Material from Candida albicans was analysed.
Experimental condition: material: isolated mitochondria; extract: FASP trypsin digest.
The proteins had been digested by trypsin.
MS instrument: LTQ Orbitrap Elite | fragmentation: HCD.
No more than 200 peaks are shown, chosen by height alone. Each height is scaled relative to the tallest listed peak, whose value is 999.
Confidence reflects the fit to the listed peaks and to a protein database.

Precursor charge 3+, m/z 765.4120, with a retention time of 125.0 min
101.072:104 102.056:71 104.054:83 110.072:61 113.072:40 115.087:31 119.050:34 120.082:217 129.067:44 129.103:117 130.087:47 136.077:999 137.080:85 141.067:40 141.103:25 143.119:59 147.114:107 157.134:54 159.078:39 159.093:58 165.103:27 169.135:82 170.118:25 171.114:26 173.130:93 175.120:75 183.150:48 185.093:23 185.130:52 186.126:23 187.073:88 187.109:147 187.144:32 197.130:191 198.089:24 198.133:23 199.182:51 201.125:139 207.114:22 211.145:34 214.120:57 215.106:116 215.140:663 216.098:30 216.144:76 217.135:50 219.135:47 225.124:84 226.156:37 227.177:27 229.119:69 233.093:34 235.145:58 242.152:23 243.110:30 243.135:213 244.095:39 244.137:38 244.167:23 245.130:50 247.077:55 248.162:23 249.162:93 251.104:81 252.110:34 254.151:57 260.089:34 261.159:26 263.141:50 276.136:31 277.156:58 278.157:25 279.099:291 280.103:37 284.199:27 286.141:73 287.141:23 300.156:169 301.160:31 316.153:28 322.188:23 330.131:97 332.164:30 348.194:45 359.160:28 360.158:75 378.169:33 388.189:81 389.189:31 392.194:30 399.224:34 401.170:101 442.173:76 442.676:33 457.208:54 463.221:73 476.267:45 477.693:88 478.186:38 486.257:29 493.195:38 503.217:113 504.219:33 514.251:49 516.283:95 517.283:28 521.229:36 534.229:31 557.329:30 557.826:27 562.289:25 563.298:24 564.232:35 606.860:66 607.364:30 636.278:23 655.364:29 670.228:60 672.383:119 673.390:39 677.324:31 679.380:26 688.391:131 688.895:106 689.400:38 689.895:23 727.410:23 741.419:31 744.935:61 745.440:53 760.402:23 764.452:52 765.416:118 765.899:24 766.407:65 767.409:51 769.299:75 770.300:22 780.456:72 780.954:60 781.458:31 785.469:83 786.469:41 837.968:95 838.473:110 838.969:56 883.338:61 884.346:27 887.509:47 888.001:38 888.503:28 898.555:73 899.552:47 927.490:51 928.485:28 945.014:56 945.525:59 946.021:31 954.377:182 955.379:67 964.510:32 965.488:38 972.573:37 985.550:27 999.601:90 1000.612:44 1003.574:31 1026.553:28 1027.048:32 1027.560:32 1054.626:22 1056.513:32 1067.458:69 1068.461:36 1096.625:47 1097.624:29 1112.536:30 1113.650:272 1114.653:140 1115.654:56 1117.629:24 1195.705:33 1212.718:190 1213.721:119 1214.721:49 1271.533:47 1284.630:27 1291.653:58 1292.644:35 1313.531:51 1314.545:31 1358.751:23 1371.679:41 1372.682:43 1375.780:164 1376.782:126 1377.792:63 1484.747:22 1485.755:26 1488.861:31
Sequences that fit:
1. ELYDVDALYVNTLIRPNGTK [0.99]
Modifications: none; Molecular formula: C103H164N26O33; Calculated monoisotopic mass: 2293.1954 Da; Error: +8.2 ppm; Share of listed intensity explained: 64%; Cleavages seen: 16 of 19; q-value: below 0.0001; Neutral mass: 2293.214 Da
Assignments: y1 (147.114) | y2 (248.162) | y5 (516.283) | y6 (672.383) | y7 (785.469) | y8 (898.555) | y9 (999.601) | y10 (1113.650) | y10++ (557.329) | y11 (1212.718) | y11++ (606.860) | y12 (1375.780) | y12++ (688.391) | y13 (1488.861) | y13++ (744.935) | y14++ (780.456) | y15++ (837.968) | y16++ (887.509) | y17++ (945.014) | y18++ (1026.553) | b2 (243.135) | b4 (521.229) | y1-H2O (129.103) | y1-NH3 (130.087) | y6-NH3 (655.364) | y10-NH3 (1096.625) | y11-NH3 (1195.705) | y12-NH3 (1358.751) | y12-H2O++ (679.380) | b2-H2O (225.124) | b3-H2O (388.189) | b4-H2O (503.217) | a1 (102.056) | a2 (215.140) | precursor+++ (765.416) | int. GT-H2O (141.067) | int. AL-CO (157.134) | int. GT (159.078) | int. AL (185.130) | int. VN-CO (186.126) | int. DA (187.073) | int. DV-CO (187.109) | int. NT-H2O (198.089) | int. LI-CO (199.182) | int. VN (214.120) | int. DV (215.106) | int. NT (216.098) | int. LI (227.177) | int. YV-CO (235.145) | int. LY-CO (249.162) | int. YD-CO (251.104) | int. YV (263.141) | int. LY (277.156) | int. YD (279.099) | int. VDA (286.141) | int. DAL (300.156) | int. DVD (330.131) | int. ALY (348.194) | int. YDV (378.169) | int. VDAL (399.224) | int. DVDA (401.170) | int. DALY (463.221) | int. YDVD (493.195) | imm. Y (136.077) | imm. Y isotope (137.080) | a2 isotope (216.144) | b2 isotope (244.137) | int. YD-CO isotope (252.110) | int. LY isotope (278.157) | int. YD isotope (280.103) | int. VDA isotope (287.141) | int. DAL isotope (301.160) | b4-H2O isotope (504.219) | y5 isotope (517.283) | y10++ isotope (557.826) | y11++ isotope (607.364) | y6 isotope (673.390) | y12++ isotope (688.895) | y12++ 2nd isotope (689.400) | y13++ isotope (745.440) | y14++ isotope (780.954) | y14++ 2nd isotope (781.458) | y7 isotope (786.469) | y15++ isotope (838.473) | y15++ 2nd isotope (838.969) | y8 isotope (899.552) | y17++ isotope (945.525) | y17++ 2nd isotope (946.021) | y9 isotope (1000.612) | y18++ isotope (1027.048) | y10-NH3 isotope (1097.624) | y10 isotope (1114.653) | y10 2nd isotope (1115.654) | y11 isotope (1213.721) | y11 2nd isotope (1214.721) | y12 isotope (1376.782) | y12 2nd isotope (1377.792)